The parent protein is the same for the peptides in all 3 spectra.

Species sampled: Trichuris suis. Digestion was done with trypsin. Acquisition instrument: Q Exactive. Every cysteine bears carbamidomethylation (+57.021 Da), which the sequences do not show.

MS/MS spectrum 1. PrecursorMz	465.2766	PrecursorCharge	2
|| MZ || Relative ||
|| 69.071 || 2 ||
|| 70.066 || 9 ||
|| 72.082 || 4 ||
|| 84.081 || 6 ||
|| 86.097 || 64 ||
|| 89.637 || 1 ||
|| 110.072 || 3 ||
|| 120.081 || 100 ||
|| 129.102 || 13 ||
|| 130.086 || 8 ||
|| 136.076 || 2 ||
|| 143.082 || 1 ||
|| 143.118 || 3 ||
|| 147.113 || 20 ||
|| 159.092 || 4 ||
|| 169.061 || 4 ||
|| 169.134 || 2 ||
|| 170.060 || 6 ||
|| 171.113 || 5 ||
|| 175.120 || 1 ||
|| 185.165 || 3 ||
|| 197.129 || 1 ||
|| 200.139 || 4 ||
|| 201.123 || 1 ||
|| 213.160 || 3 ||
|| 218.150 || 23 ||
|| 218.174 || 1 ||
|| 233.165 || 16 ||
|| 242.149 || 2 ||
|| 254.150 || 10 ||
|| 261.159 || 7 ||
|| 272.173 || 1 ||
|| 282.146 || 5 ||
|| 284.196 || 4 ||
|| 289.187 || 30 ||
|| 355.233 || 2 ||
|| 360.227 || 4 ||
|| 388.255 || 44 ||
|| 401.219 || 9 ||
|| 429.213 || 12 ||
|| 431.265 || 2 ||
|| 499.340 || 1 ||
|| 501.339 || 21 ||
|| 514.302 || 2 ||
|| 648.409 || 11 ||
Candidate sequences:
1. [-17.0265]-QGIFIVAAK (prob. 99%)
Marked peaks: 147.11 y1 | 218.15 y2 | 289.19 y3 | 388.26 y4 | 501.34 y5 | 648.41 y6 | 169.06 b2 | 282.15 b3 | 429.21 b4 | 129.10 y1-H2O | 130.09 y1-NH3 | 200.14 y2-H2O | 201.12 y2-NH3 | 254.15 a3 | 401.22 a4 | 143.08 int(AA) | 143.12 int(GI-CO) | 171.11 int(GI) | 185.17 int(IV-CO) | 213.16 int(IV) | 233.17 int(IF-CO) | 242.15 int(VAA) | 261.16 int(IF) | 284.20 int(IVA) | 355.23 int(IVAA) | 360.23 int(FIV) | 431.27 int(GIFI) | 72.08 immonium V | 84.08 immonium K-NH3 | 86.10 immonium L/I | 120.08 immonium F

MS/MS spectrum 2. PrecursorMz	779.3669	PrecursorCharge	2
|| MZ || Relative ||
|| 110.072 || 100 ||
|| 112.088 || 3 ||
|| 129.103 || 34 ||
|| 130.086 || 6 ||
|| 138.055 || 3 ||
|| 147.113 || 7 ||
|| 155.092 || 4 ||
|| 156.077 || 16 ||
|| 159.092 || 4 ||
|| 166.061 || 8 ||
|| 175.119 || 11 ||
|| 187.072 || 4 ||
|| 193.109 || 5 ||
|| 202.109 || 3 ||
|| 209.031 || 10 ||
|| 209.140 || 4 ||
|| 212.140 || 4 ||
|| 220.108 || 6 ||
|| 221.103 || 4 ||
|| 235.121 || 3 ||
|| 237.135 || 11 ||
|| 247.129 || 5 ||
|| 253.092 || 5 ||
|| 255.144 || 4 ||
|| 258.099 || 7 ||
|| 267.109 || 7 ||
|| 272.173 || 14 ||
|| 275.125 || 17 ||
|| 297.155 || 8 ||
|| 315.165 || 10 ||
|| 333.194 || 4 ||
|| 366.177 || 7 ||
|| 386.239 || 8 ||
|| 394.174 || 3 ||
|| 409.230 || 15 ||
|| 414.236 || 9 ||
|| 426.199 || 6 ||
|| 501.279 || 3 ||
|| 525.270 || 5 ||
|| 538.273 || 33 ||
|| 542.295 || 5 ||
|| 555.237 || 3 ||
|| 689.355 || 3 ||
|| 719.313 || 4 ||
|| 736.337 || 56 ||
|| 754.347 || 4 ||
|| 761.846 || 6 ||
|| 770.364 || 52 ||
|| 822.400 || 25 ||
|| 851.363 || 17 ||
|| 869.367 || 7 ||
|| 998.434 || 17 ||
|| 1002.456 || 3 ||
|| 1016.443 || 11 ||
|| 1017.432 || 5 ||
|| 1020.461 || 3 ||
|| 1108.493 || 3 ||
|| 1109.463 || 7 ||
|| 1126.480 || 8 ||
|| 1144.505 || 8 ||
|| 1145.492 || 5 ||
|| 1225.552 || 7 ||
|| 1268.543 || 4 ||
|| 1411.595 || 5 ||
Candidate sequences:
1. KGEVQFDTDEHPR (prob. 99%)
Marked peaks: 175.12 y1 | 272.17 y2 | 409.23 y3 | 538.27 y4 | 754.35 y6 | 869.37 y7 | 1016.44 y8 | 1144.51 y9 | 315.17 b3 | 414.24 b4 | 542.30 b5 | 689.36 b6 | 1020.46 b9 | 255.14 y2-NH3 | 736.34 y6-H2O | 851.36 y7-H2O | 998.43 y8-H2O | 1126.48 y9-H2O | 1225.55 y10-H2O | 297.16 b3-H2O | 525.27 b5-NH3 | 1002.46 b9-H2O | 1268.54 b11-H2O | 386.24 a4 | 770.36 parent-H2O++ | 187.07 int(GE) | 235.12 int(HP) | 267.11 int(EH) | 110.07 immonium H | 112.09 immonium R-NH3

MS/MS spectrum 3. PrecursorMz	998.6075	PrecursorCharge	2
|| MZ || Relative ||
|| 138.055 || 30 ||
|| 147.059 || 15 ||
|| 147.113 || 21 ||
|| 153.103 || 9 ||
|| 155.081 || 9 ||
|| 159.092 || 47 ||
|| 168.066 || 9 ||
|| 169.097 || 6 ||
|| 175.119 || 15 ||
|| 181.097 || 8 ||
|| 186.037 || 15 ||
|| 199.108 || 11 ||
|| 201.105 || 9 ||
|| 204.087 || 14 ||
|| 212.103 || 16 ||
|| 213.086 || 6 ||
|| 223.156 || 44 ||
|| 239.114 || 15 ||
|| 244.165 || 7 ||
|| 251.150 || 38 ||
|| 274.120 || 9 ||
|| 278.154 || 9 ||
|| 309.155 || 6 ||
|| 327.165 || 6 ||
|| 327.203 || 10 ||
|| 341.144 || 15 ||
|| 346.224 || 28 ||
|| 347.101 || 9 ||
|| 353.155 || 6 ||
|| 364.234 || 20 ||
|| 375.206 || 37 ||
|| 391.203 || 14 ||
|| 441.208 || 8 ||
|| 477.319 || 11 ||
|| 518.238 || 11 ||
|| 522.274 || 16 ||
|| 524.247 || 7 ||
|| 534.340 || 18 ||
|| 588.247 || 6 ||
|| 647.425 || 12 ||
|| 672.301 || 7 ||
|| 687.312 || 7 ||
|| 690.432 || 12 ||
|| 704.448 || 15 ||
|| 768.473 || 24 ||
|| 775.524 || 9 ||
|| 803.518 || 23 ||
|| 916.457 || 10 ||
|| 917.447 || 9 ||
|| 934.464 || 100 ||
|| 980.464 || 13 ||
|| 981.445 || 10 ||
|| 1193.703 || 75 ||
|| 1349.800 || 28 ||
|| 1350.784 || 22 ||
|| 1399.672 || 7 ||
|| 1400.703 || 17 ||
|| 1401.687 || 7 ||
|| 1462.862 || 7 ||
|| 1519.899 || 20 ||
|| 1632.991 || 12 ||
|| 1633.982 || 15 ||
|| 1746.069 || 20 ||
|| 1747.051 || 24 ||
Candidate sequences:
1. HILLGIGVPQTVPGLIVNR (prob. 99%)
Marked peaks: 175.12 y1 | 768.47 y7 | 1193.70 y11 | 1349.80 y13 | 1519.90 y15 | 1632.99 y16 | 1746.07 y17 | 251.15 b2 | 364.23 b3 | 477.32 b4 | 534.34 b5 | 647.43 b6 | 704.45 b7 | 803.52 b8 | 346.22 b3-H2O | 223.16 a2 | 775.52 a8 | 309.16 int(PQT-H2O) | 327.17 int(PQT) | 327.20 int(IVN) | 1633.98 y16 iso1

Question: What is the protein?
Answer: Acetyl-CoA C-acetyltransferase (M513_10372, A0A085NEL3).

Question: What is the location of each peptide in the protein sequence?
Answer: QGIFIVAAK (5-13), HILLGIGVPQTVPGLIVNR (72-90), KGEVQFDTDEHPR (212-224).

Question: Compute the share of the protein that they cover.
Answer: 10% of the protein: 41 of 397 residues.